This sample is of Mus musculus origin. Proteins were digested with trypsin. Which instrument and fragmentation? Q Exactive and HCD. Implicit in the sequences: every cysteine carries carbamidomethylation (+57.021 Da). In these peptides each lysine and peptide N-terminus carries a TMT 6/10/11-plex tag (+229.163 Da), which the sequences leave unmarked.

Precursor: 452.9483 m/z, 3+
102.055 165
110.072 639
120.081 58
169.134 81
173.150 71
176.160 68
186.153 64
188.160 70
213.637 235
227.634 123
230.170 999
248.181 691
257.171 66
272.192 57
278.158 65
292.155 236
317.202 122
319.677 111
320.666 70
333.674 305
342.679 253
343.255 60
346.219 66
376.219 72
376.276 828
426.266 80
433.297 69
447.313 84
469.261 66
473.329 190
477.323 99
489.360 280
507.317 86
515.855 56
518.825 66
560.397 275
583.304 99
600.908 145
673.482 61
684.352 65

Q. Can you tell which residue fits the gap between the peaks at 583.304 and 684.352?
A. Gap of 101.048 observed, consistent with residue mass 101.048 for threonine (T).

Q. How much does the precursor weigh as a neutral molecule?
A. Multiplying (m/z − 1.00728) by 3 gives a neutral mass of 1355.823 Da.

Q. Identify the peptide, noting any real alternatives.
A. SHETLAIK (confidence 99%)

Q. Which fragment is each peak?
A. whole tag 230.170, y1+ 376.276, imm H 110.072, b4-H2O++ 333.674, y2+ 489.360, y3+ 560.397, b4++ 342.679, b3++ 292.155, imm E 102.055, b2++ 227.634, b1+ 317.202, b3+ 583.304, a2+ 426.266, b4+ 684.352, y4+ 673.482, y3-NH3++ 272.192